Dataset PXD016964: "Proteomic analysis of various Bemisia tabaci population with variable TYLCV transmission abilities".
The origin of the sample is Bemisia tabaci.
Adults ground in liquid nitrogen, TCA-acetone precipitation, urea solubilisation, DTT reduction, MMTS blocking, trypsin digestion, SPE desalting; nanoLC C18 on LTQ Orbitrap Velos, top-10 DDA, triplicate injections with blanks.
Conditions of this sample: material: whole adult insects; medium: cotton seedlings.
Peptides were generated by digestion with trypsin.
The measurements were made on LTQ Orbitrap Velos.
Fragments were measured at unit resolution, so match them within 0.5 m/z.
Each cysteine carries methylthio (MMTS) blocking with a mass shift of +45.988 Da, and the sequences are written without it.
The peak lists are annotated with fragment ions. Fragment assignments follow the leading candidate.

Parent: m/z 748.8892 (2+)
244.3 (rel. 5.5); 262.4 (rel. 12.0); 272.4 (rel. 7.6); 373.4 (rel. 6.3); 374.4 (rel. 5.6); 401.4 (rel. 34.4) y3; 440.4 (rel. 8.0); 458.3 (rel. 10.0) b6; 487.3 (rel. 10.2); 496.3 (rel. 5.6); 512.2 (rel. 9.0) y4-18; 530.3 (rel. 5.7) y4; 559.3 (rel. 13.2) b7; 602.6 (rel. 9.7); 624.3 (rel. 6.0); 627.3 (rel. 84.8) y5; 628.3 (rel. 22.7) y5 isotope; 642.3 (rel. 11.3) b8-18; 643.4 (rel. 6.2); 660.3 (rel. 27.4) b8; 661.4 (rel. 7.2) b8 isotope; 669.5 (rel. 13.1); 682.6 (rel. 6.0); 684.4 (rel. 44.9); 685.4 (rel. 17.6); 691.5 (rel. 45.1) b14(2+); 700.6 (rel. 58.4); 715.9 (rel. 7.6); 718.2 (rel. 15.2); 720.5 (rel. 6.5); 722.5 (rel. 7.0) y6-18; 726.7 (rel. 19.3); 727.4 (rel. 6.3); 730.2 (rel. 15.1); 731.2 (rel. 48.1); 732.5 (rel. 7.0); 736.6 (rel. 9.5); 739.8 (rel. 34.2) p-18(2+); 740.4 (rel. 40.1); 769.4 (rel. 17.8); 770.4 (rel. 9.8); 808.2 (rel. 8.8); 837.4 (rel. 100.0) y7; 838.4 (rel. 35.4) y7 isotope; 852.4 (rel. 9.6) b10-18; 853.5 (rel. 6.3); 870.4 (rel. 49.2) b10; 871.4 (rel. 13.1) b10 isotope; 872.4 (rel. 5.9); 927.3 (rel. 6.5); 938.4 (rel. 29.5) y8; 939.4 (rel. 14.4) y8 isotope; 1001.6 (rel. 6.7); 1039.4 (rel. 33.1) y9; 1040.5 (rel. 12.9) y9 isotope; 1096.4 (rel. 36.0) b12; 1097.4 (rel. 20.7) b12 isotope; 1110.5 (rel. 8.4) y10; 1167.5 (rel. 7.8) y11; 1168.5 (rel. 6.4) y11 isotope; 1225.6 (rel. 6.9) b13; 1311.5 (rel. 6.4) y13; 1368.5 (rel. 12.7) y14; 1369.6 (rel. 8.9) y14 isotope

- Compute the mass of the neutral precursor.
  1495.764 Da; that is (m/z − 1.00728) times 2.

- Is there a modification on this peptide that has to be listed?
  Negative.

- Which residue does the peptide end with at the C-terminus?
  Proline, i.e. P.

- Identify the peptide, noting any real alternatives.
  * KGGSGATTPIPEERP [99%]

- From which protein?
  Tumor protein D54 (BEMITA_LOCUS809, A0A9N9ZWY2), residues 371 to 385.

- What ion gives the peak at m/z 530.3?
  The peak at m/z 530.3 comes from y4, that is, the last 4 residues (EERP), charge 1+.

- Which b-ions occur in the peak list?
  b6, b7, b8, b10, b12, b13 and b14.

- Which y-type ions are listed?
  y3, y4, y5, y7, y8, y9, y10, y11, y13 and y14.